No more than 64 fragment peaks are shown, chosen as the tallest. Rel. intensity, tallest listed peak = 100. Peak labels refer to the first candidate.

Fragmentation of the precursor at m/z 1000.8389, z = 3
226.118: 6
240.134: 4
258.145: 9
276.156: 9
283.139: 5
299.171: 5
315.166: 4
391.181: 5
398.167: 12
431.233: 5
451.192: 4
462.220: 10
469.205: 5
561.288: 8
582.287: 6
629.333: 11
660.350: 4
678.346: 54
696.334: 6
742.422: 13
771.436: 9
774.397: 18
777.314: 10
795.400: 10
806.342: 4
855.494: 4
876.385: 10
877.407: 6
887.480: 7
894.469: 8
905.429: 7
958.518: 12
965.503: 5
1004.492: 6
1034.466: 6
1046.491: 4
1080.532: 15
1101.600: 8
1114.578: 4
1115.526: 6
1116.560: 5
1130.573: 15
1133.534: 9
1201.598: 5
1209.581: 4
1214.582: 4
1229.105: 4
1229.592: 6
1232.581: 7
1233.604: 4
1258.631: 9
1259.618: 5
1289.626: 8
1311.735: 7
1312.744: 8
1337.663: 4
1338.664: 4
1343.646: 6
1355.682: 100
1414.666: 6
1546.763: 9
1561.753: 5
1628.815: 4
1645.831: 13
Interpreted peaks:
276.156	y2
391.181	y3
462.220	y4
561.288	y5
660.350	y6
774.397	y7
887.480	y8
958.518	y9
1130.573	y11
1201.598	y12
1258.631	y13
1355.682	y14
678.346	y14++
905.429	b8
1034.466	b9
1133.534	b10
1232.581	b11
1289.626	b12
1546.763	b15
1645.831	b16
258.145	y2-H2O
1337.663	y14-H2O
1338.664	y14-NH3
1115.526	b10-H2O
1214.582	b11-H2O
1628.815	b16-NH3
226.118	int. PGA
283.139	int. PGAG
299.171	int. AIN
315.166	int. GLSG
398.167	int. PGAGD
469.205	int. PGAGDA
Interpretation: EVKPGYC(+57.02)AEVVGLSGVPGAGDAINVVADEK
Confidence in the match: 0.99
Modified residues: carbamidomethylation on C7 | Formula: C130H210N34O45S | Calculated monoisotopic mass: 2999.4910 Da | Error: +1.3 ppm | Share of listed intensity explained: 64% | Bond coverage: 18 of 29 | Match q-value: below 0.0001 | Taxon: Myxococcus xanthus | Measured neutral mass: 2999.495 Da

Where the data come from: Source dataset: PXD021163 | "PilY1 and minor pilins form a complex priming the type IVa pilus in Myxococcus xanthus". Sample origin: Myxococcus xanthus DK 1622. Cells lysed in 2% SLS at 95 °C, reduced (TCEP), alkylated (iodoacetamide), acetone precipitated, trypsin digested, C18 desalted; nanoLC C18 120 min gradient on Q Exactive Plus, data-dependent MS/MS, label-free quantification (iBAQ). Proteins were cut into peptides with trypsin.